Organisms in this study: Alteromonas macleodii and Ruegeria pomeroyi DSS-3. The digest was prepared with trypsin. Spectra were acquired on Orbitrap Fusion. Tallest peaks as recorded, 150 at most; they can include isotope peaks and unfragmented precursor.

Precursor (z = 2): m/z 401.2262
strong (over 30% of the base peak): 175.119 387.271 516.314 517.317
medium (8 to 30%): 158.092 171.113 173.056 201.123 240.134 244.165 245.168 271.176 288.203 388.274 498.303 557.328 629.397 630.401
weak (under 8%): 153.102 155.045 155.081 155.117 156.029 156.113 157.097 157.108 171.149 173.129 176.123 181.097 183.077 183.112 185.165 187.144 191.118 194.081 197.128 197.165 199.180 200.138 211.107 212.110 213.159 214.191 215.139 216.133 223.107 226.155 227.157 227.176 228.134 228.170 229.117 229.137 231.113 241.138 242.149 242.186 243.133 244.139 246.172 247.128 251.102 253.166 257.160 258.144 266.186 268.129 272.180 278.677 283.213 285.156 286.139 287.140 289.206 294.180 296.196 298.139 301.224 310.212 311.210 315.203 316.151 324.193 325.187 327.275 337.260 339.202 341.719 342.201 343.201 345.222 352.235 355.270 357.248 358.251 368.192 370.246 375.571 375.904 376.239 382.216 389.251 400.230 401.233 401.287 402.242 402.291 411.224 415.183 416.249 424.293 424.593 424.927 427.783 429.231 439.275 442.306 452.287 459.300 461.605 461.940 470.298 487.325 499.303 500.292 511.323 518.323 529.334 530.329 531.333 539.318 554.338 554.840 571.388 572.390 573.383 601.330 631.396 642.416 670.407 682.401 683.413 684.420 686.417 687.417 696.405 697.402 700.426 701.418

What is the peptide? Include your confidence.
DGLEVLR
Certainty: near certain, 99%

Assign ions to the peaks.
y1 175.119, y2 288.203, y3 387.271, y4 516.314, y5 629.397, y5 2+ 315.203, y6 686.417, b2 173.056, b3 286.139, b4 415.183, y1-H2O 157.108, y1-NH3 158.092, y2-NH3 271.176, y3-NH3 370.246, y4-H2O 498.303, b2-H2O 155.045, b3-H2O 268.129, a3 258.144, int GL 171.113, int VL-CO 185.165, int EV-CO 201.123, int EV-H2O 211.107, int VL 213.159, int LE-CO 215.139, int EV 229.117, int LE 243.133, int LEV-H2O 324.193, int LEV 342.201, y1 isotope 176.123, int EV-H2O isotope 212.110, int LE isotope 244.139, y2-NH3 isotope 272.180, b3 isotope 287.140, y2 isotope 289.206, int LEV isotope 343.201, y3 isotope 388.274, y4-H2O isotope 499.303, y4 isotope 517.317, y4 2nd isotope 518.323, y5 isotope 630.401, y6 isotope 687.417

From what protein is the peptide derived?
Nicotinate-nucleotide--dimethylbenzimidazole phosphoribosyltransferase (cobT, Q5LTJ1, Ruegeria pomeroyi), residues 217 to 223.

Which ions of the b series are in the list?
b2, b3 and b4.

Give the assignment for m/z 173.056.
For m/z 173.056, the assignment is b2: the first 2 residues (DG), charge 1+.